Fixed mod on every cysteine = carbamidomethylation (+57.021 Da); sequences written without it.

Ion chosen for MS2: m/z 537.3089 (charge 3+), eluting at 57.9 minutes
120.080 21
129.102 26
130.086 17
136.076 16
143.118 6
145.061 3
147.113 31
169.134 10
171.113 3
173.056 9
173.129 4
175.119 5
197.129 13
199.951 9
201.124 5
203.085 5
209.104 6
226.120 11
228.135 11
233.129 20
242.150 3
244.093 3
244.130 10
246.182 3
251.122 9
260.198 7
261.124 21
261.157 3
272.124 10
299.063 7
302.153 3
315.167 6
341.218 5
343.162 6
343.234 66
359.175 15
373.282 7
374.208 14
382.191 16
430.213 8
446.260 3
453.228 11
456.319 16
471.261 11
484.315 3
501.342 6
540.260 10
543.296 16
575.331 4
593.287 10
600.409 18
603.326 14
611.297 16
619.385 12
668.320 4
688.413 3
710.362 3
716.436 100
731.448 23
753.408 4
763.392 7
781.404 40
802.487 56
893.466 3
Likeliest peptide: MLHASALGLPYLPVK
Probability: 0.98
Modified residues: none
Chemical formula: C76H124N18O18S
Precursor error: -0.8 ppm
Intensity explained: 60%
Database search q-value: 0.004
Peptide ends: one end was not made by the enzyme
Assigned peaks: {"147.113": "y1", "246.182": "y2", "343.234": "y3", "456.319": "y4", "619.385": "y5", "716.436": "y6", "382.191": "b3", "453.228": "b4", "540.260": "b5", "611.297": "b6", "781.404": "b8", "129.102": "y1-H2O", "130.086": "y1-NH3", "593.287": "b6-H2O", "763.392": "b8-H2O", "753.408": "a8", "143.118": "internal LG-CO", "169.134": "internal PV-CO", "171.113": "internal LG", "197.129": "internal PV", "209.104": "internal HA", "233.129": "internal PY-CO", "242.150": "internal ALG", "261.124": "internal PY", "374.208": "internal LPY", "471.261": "internal PYLP", "136.076": "immonium Y"}

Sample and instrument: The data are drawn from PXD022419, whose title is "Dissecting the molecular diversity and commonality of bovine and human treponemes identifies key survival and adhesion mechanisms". Sample conditions: organism: Treponema phagedenis; material: cell pellet. Protein cleavage by trypsin. MS/MS acquired on Q Exactive.